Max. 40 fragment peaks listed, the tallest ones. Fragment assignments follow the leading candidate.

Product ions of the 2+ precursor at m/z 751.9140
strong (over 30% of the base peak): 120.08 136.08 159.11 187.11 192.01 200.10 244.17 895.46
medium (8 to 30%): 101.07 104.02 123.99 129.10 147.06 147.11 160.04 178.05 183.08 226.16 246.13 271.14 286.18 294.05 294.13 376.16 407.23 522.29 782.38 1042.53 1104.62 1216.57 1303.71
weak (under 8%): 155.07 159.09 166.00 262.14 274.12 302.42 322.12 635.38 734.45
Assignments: y1 (147.11), y2 (262.14), y4 (522.29), y5 (635.38), y6 (734.45), y10 (1104.62), y12 (1303.71), b2 (200.10), b3 (271.14), y1-H2O (129.10), b2-NH3 (183.08), immonium Q (101.07), immonium F (120.08)
Peptide matches:
1. AQAQGALEVLFLDK [0.99]
Modifications: none
Elemental formula: C68H111N17O21
Share of listed intensity explained: 27%
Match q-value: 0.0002
Measured neutral mass: 1501.813 Da
Order not fixed by the main ion series: A1-Q2, G5-E8, F11-L12

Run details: Digestion protease: trypsin. Data acquired on Orbitrap Fusion. Where isotope peaks gave a fragment's charge, it was converted to its singly charged m/z.